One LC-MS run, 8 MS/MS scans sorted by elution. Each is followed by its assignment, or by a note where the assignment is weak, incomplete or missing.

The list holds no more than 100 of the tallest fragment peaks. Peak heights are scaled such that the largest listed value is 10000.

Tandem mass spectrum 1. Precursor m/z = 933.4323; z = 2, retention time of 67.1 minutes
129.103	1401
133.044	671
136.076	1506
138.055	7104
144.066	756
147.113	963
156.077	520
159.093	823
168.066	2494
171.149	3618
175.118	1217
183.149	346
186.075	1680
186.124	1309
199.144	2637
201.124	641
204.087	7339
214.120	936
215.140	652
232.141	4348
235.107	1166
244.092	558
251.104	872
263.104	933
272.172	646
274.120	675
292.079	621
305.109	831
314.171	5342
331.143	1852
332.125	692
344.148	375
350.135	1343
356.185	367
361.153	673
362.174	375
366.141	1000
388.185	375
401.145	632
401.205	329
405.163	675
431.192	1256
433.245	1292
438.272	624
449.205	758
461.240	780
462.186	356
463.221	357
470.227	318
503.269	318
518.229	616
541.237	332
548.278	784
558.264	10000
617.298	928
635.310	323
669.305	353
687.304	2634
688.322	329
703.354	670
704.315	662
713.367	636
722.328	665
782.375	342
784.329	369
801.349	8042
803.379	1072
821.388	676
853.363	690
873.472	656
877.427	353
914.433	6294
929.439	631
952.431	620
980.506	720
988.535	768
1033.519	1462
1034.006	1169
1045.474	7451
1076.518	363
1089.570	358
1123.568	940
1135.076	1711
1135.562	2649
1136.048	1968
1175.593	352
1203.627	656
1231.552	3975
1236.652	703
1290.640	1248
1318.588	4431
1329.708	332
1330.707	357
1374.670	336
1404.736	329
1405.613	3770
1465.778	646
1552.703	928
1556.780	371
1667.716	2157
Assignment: VVDFSSWMINEPNN(+0.98)GR
Confidence in the match: 0.98
Fragment ions: imm W at 159.093, a2 at 171.149, y1 at 175.118, b2 at 199.144, y2 at 232.141, int. FS at 235.107, int. NE at 244.092, int. DF at 263.104, int. SW at 274.120, b3 at 314.171, int. DFS-H2O at 332.125, int. DFS at 350.135, int. SSW at 361.153, int. VDF at 362.174, int. SWM at 405.163, a4 at 433.245, y8-NH3++ at 449.205, b4 at 461.240, y5-NH3 at 541.237, b5 at 548.278, y5 at 558.264, b6-H2O at 617.298, b6 at 635.310, y6 at 687.304, y7-NH3 at 784.329, y7 at 801.349, b7-H2O at 803.379, b7 at 821.388, y8 at 914.433, b8 at 952.431, y9 at 1045.474, y10 at 1231.552, y11 at 1318.588, y12 at 1405.613, y14 at 1667.716

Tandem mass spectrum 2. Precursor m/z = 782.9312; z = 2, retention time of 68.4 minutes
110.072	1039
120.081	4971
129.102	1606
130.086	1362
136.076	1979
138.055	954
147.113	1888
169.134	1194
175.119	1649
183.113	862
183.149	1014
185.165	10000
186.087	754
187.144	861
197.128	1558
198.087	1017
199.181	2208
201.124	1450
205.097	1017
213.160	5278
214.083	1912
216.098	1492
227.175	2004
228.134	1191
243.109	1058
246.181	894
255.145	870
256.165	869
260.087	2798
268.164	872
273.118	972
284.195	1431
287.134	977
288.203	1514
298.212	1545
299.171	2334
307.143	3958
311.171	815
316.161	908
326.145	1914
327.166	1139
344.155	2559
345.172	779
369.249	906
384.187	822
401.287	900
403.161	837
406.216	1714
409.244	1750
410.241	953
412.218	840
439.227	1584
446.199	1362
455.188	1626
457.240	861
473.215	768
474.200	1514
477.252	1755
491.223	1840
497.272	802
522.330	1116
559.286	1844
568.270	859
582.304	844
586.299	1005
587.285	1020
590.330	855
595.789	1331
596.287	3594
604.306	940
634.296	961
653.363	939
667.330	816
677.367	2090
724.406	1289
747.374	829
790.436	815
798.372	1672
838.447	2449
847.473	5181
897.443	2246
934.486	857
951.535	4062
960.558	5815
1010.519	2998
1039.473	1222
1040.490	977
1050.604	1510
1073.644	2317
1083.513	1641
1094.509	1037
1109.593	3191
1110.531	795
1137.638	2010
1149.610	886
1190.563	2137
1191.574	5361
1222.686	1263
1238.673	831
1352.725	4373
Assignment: FGTNAILGISLAVC(+57.02)K picked at isotope +1
Confidence in the match: 0.99
Fragment ions: imm F at 120.081, y1-H2O at 129.102, y1-NH3 at 130.086, y1 at 147.113, b2 at 205.097, int. GTN at 273.118, int. ILG at 284.195, int. TNA at 287.134, int. AIL at 298.212, int. NAI at 299.171, y2 at 307.143, int. GTNA at 344.155, b4-NH3 at 403.161, y3 at 406.216, b5-H2O at 473.215, b5-NH3 at 474.200, y4 at 477.252, b5 at 491.223, b6-H2O at 586.299, b6-NH3 at 587.285, y5 at 590.330, b6 at 604.306, y6 at 677.367, y7 at 790.436, y8 at 847.473, y9 at 960.558, y10 at 1073.644

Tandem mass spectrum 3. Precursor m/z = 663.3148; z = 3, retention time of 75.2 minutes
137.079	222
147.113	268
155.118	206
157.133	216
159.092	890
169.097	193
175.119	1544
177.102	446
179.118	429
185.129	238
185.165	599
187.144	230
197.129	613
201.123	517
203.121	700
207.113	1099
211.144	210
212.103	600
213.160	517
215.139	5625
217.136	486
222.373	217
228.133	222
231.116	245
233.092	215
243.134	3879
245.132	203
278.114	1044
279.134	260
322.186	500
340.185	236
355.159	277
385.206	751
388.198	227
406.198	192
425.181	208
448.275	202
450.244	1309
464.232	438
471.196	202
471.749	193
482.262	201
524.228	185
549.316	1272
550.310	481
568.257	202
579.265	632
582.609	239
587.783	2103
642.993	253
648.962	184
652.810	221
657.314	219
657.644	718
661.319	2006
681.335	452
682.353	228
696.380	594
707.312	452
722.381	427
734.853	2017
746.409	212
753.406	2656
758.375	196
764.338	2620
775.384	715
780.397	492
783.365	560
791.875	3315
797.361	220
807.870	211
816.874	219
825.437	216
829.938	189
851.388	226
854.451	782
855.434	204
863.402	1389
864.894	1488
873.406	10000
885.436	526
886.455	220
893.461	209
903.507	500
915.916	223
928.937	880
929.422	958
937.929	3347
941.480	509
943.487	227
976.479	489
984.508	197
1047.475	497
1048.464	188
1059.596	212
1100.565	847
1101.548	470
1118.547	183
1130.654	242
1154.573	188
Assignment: no reliable match

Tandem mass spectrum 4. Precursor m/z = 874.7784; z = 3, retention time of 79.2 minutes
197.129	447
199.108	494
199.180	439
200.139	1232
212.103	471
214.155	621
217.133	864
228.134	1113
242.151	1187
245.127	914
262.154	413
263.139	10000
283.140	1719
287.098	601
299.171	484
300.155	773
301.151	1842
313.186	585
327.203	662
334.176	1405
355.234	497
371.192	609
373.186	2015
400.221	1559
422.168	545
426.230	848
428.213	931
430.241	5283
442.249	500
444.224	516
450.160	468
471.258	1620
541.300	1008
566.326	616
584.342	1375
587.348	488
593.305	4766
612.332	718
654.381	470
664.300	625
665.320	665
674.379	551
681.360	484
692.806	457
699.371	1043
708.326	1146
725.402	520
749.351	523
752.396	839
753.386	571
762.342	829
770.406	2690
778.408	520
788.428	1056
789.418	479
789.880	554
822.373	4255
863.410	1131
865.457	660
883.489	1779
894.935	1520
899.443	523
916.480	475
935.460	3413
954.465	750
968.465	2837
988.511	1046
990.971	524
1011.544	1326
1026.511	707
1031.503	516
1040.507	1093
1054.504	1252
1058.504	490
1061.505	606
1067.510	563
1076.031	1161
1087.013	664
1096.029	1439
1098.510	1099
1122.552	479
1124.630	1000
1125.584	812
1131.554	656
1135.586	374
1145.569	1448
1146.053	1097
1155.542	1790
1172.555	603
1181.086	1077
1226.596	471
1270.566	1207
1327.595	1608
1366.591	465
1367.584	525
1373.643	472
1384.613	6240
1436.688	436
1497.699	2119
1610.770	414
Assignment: ATQVALDAIQILGGN(+0.98)GYINDYPTGR picked at isotope +1
Confidence in the match: 0.90
Fragment ions: int. PT at 199.108, int. QV-CO at 200.139, int. IQ-CO at 214.155, int. QV at 228.134, int. IQ at 242.151, b3-H2O at 283.140, int. GGN(+0.98)G at 287.098, int. QVA at 299.171, int. ALD at 300.155, b3 at 301.151, int. AIQ at 313.186, int. GYI at 334.176, int. IQI at 355.234, int. ALDA at 371.192, b4 at 400.221, int. DAIQ at 428.213, y4 at 430.241, b5 at 471.258, b6-H2O at 566.326, b6 at 584.342, y5 at 593.305, y12++ at 664.300, b7-H2O at 681.360, y13++ at 692.806, b7 at 699.371, y6 at 708.326, y14++ at 749.351, b8-H2O at 752.396, b8-NH3 at 753.386, b8 at 770.406, y7 at 822.373, b9 at 883.489, y8 at 935.460, b10 at 1011.544, y20++ at 1076.031, y9 at 1098.510, b11 at 1124.630, y10 at 1155.542, y11 at 1270.566, y12 at 1327.595, y13-H2O at 1366.591, y13-NH3 at 1367.584, y13 at 1384.613, y14 at 1497.699, y15 at 1610.770

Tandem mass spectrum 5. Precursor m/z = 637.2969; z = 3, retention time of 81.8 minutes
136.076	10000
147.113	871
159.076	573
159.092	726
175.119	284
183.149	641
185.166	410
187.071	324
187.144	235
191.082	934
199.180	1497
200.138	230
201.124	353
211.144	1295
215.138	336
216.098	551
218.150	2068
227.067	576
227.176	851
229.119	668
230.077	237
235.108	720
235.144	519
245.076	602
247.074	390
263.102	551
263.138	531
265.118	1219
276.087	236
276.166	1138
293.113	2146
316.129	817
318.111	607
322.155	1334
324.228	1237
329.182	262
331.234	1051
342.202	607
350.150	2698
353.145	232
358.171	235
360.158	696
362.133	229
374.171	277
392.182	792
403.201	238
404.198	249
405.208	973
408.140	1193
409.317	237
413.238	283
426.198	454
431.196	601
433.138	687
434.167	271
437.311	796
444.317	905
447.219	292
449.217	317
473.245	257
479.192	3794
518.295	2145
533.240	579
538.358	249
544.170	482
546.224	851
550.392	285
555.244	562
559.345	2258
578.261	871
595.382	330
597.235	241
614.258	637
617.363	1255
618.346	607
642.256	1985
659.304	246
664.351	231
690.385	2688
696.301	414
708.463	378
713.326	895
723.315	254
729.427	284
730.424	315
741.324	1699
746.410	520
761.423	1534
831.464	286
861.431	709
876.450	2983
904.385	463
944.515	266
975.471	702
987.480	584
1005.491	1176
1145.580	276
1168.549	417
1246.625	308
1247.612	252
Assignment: YWEYVYEDAMDLIAK picked at isotope +1
Confidence in the match: 0.99
Fragment ions: imm Y at 136.076, y1 at 147.113, int. DA-CO at 159.076, imm W at 159.092, int. DA at 187.071, int. LI-CO at 199.180, y2-H2O at 200.138, y2-NH3 at 201.124, y2 at 218.150, int. ED-H2O at 227.067, int. LI at 227.176, int. DL at 229.119, int. YV-CO at 235.144, int. ED at 245.076, int. MD at 247.074, int. YV at 263.138, int. EY-CO at 265.118, int. EY at 293.113, int. WE at 316.129, int. DAM at 318.111, a2 at 322.155, y3 at 331.234, int. DLI at 342.202, b2 at 350.150, int. MDL at 360.158, int. EYV-H2O at 374.171, int. EYV at 392.182, int. YED at 408.140, int. DLIA at 413.238, int. AMDL at 431.196, int. DAMD at 433.138, y4 at 444.317, int. MDLI at 473.245, b3 at 479.192, int. EYVY at 555.244, y5 at 559.345, int. WEYV at 578.261, a4 at 614.258, b4 at 642.256, y6 at 690.385, a5 at 713.326, b5-H2O at 723.315, b5 at 741.324, y7 at 761.423, y8 at 876.450, b6 at 904.385, y9-H2O at 987.480, y9 at 1005.491, y10 at 1168.549

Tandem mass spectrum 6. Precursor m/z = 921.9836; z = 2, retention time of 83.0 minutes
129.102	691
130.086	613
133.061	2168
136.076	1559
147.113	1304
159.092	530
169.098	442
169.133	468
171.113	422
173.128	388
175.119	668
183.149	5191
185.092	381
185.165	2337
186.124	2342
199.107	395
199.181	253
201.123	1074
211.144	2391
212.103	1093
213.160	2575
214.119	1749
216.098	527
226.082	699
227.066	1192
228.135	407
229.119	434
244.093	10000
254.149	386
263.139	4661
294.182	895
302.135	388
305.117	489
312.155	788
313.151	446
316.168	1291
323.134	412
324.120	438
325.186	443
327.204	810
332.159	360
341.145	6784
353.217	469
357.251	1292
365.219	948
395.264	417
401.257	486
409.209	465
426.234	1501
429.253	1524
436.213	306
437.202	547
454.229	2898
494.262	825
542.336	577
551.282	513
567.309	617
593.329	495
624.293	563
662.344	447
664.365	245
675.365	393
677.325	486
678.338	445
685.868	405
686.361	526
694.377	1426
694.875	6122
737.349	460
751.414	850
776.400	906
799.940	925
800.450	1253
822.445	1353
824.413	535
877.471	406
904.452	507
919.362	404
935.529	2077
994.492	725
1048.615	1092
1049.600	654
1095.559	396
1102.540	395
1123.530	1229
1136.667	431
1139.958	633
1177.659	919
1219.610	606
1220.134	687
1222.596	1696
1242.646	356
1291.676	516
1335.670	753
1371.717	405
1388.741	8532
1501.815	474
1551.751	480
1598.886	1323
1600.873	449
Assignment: DQPLPNEILQTVEAFK picked at isotope +1
Confidence in the match: 0.99
Fragment ions: y1-H2O at 129.102, y1-NH3 at 130.086, y1 at 147.113, int. TV-CO at 173.128, int. PL-CO at 183.149, int. TV at 201.123, int. PL at 211.144, int. PN at 212.103, a2 at 216.098, b2-H2O at 226.082, b2-NH3 at 227.066, int. VE at 229.119, b2 at 244.093, y2 at 294.182, a3 at 313.151, b3-H2O at 323.134, b3-NH3 at 324.120, int. LPN at 325.186, b3 at 341.145, y3 at 365.219, a4 at 426.234, b4-NH3 at 437.202, b4 at 454.229, y4 at 494.262, b5 at 551.282, int. PNEIL at 567.309, y5 at 593.329, int. PLPNEI at 664.365, y12-H2O++ at 685.868, y12-NH3++ at 686.361, y6 at 694.377, y12++ at 694.875, y13++ at 751.414, y14++ at 799.940, y8 at 935.529, y9 at 1048.615, y10 at 1177.659, y12-NH3 at 1371.717, y12 at 1388.741, y13 at 1501.815, y14 at 1598.886

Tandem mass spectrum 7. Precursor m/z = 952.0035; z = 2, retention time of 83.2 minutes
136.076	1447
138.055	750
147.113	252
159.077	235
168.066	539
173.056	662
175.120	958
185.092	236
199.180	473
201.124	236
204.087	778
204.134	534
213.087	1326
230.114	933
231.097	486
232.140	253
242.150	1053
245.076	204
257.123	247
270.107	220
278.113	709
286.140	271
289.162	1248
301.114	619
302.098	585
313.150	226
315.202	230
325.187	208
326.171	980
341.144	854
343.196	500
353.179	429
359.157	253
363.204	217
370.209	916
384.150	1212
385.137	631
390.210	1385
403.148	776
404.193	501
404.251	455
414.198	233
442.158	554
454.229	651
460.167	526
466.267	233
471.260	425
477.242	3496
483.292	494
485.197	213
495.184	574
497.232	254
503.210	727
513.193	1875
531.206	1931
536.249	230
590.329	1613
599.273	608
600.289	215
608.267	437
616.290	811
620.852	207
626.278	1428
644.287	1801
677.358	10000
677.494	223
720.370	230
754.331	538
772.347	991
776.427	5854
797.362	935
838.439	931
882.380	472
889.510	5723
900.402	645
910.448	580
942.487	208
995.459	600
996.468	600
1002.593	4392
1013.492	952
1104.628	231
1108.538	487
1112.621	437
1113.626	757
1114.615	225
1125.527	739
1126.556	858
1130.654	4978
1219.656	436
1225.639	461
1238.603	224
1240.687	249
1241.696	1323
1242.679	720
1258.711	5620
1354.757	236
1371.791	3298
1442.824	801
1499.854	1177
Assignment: GDETGALQQLLVSLSTGGR picked at isotope +1
Confidence in the match: 0.99
Fragment ions: int. TG at 159.077, b2 at 173.056, y1 at 175.120, int. SL at 201.124, int. ET-H2O at 213.087, int. TGA at 230.114, int. ET at 231.097, y2 at 232.140, int. LQ at 242.150, int. DE at 245.076, int. QQ at 257.123, y3 at 289.162, b3 at 302.098, int. TGAL at 343.196, int. ETGA at 359.157, int. LQQ at 370.209, b4-H2O at 385.137, y4 at 390.210, b4 at 403.148, b5-H2O at 442.158, b5 at 460.167, y5 at 477.242, int. LQQL at 483.292, a6 at 503.210, b6-H2O at 513.193, b6 at 531.206, y6 at 590.329, a7 at 616.290, y12-H2O++ at 620.852, b7-H2O at 626.278, b7 at 644.287, y7 at 677.358, b8-H2O at 754.331, b8 at 772.347, y8 at 776.427, y9 at 889.510, b9 at 900.402, parent-H2O++ at 942.487, b10-NH3 at 996.468, y10 at 1002.593, b10 at 1013.492, y11-NH3 at 1113.626, y11 at 1130.654, b12 at 1225.639, y12-H2O at 1240.687, y12-NH3 at 1241.696, y12 at 1258.711, y13-NH3 at 1354.757, y13 at 1371.791, y14 at 1442.824, y15 at 1499.854

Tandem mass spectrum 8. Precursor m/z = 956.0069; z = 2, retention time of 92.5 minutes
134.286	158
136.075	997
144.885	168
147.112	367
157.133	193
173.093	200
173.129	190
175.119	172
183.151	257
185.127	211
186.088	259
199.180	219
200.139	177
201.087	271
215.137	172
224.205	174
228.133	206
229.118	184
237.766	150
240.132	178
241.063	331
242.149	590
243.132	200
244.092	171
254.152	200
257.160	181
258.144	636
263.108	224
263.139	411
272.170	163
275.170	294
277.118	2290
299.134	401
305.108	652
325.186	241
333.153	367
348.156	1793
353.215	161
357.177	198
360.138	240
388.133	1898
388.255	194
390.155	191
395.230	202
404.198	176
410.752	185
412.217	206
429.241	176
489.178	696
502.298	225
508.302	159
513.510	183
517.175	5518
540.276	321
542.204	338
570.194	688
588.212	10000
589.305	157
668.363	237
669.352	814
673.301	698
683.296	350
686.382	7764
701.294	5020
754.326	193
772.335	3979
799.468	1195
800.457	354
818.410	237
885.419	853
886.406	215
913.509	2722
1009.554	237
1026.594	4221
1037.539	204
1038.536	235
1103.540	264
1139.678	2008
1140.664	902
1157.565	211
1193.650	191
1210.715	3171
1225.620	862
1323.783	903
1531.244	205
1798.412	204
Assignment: C(+39.99)PFEAIAIINLPSNLQK
Confidence in the match: 0.75
Other candidates: another sequence or form, probability 0.25
Fragment ions: y1 at 147.112, int. AI-CO at 157.133, int. EA-CO at 173.093, int. AI at 185.127, int. IN-CO at 200.139, int. EA at 201.087, int. IN at 228.133, b2 at 241.063, int. LQ at 242.149, y2-H2O at 257.160, y2-NH3 at 258.144, y2 at 275.170, int. FE at 277.118, int. PSN at 299.134, int. NLP at 325.186, int. FEA at 348.156, a3 at 360.138, b3 at 388.133, y3 at 388.255, int. NLPS at 412.217, a4 at 489.178, y4 at 502.298, b4 at 517.175, int. PSNLQ at 540.276, b5-H2O at 570.194, b5 at 588.212, y6-H2O at 668.363, y6-NH3 at 669.352, a6 at 673.301, y6 at 686.382, b6 at 701.294, b7-H2O at 754.326, b7 at 772.335, y7 at 799.468, b8 at 885.419, y8 at 913.509, y9-NH3 at 1009.554, y9 at 1026.594, y10 at 1139.678, y11 at 1210.715, b11 at 1225.620, y12 at 1323.783

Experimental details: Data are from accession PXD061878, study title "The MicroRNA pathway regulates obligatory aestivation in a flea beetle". Sample organism: Psylliodes chrysocephalus. Experimental condition: material: whole body, adult females (pool of 4). The enzyme used for digestion was trypsin. Peptides were fragmented with HCD and the spectra were recorded on Q Exactive.